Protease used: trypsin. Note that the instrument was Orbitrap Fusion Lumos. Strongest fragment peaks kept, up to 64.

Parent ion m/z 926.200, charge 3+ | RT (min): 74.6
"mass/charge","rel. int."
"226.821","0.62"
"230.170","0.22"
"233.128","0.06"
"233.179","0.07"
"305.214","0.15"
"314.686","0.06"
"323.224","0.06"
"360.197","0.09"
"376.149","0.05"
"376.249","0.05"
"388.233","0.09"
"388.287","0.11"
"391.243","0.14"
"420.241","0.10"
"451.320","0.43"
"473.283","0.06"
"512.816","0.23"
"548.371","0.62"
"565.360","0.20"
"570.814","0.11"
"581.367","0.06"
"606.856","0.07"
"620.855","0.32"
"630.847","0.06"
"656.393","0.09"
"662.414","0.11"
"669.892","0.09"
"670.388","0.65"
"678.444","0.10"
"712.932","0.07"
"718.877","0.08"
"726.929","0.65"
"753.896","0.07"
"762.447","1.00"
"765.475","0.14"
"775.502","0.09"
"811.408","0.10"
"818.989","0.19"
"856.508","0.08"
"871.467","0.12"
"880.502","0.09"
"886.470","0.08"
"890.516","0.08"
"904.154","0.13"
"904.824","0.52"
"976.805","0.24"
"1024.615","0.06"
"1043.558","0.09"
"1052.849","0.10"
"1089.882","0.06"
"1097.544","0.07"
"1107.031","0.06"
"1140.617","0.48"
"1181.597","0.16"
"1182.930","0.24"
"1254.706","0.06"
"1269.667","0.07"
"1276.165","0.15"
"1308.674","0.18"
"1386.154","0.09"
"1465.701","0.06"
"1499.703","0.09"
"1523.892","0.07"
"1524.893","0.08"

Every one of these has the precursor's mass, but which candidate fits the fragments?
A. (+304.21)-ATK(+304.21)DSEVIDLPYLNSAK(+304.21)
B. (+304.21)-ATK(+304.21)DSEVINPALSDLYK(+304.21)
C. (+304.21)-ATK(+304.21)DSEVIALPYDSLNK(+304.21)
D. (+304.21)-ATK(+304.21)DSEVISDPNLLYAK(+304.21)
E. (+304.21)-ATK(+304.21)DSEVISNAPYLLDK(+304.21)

Choice C ((+304.21)-ATK(+304.21)DSEVIALPYDSLNK(+304.21)). Matched b and y ions stand at 7 for A, 7 for B, 17 for C, 7 for D and 7 for E.

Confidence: 99%
Matched peaks: b9^2 (762.447), b8^2 (726.929), b7^2 (670.388), y7 (1140.617), y1 (451.320), b6^2 (620.855), b4^2 (512.816), y2 (565.360), b10^2 (818.989), whole tag (305.214), y4 (765.475), y7^2 (570.814), y3 (678.444), y5 (880.502), y6 (1043.558), b9+i (1524.893), b9 (1523.892), b4 (1024.615), internal PYD (376.149), b1 (376.249)